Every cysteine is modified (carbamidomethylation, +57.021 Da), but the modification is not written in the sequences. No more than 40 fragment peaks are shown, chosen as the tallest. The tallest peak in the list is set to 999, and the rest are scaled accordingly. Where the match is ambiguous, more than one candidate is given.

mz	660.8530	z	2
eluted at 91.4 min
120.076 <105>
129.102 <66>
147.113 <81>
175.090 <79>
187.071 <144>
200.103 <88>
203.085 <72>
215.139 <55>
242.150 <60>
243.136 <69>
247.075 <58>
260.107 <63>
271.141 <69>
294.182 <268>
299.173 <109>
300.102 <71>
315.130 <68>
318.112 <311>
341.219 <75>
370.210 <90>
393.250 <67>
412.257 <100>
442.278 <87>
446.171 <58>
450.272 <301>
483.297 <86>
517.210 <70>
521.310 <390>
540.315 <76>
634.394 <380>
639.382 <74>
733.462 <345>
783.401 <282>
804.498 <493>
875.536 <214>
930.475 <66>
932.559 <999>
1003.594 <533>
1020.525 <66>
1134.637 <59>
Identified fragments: 147.11: y1 | 294.18: y2 | 393.25: y3 | 450.27: y4 | 521.31: y5 | 634.39: y6 | 733.46: y7 | 804.50: y8 | 875.54: y9 | 932.56: y10 | 1003.59: y11 | 1134.64: y12 | 187.07: b2 | 318.11: b3 | 446.17: b5 | 517.21: b6 | 129.10: y1-H2O | 300.10: b3-H2O | 175.09: int(MA-CO) | 200.10: int(AGA) | 203.09: int(MA) | 242.15: int(AAV) | 247.08: int(DM) | 260.11: int(MAG) | 271.14: int(AGAA) | 299.17: int(GAAV) | 341.22: int(VIAG)
Shortlist:
#1 ADMAGAAVIAGVFK, firm, 99%
Modified residues: none
Calculated monoisotopic mass: 1319.6908 Da
Precursor mass error: +0.5 ppm
Cleavages seen: 12 of 13
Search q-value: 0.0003
Residues the ladder does not order: A1-D2

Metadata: Recorded for this sample: organism: Cuerna striata; material: spermatostyles (pooled from several males); extract: SDS-PAGE gel slice, in-gel tryptic digest; fraction: gel slice 4. Proteolysis was carried out with trypsin. Acquired on Orbitrap Fusion Lumos.